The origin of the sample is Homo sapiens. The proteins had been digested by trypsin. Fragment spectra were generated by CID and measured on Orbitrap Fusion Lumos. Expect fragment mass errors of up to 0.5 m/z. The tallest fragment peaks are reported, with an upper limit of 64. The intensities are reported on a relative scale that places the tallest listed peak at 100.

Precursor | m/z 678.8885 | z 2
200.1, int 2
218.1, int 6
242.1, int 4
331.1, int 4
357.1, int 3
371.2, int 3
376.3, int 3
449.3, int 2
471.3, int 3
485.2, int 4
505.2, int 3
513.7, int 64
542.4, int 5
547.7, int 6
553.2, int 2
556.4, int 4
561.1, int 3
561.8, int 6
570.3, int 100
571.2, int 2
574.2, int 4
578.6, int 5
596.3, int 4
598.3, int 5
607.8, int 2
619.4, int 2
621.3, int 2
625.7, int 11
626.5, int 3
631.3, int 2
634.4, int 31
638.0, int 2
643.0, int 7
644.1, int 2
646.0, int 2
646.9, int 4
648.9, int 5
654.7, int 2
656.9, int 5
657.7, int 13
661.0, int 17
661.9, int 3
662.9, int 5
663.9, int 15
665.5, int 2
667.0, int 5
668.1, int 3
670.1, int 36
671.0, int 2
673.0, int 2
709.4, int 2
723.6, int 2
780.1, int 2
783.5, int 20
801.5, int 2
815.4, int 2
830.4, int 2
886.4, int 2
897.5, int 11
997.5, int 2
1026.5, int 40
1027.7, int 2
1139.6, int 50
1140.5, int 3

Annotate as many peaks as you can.
b8 (1139.6) | b7 (1026.5) | precursor-H2O 2+ (670.1) | b5 (783.5) | b6 (897.5) | y2 (218.1) | b3 (542.4) | y5 (574.2) | y3 (331.1) | b2 (471.3) | b8 isotope (1140.5) | y8 (886.4) | y7 (815.4) | y2-H2O (200.1) | b7 isotope (1027.7)

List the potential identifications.
[+229.1629]-LQAQLNELQA
Confidence: secure

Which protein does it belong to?
Nuclear mitotic apparatus protein 1 (NUMA1, Q14980), residues 1589 to 1598.

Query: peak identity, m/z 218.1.
m/z: 218.1 | Ion: y2 | Description: the last 2 residues (QA), charge 1+

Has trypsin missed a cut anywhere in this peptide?
Zero.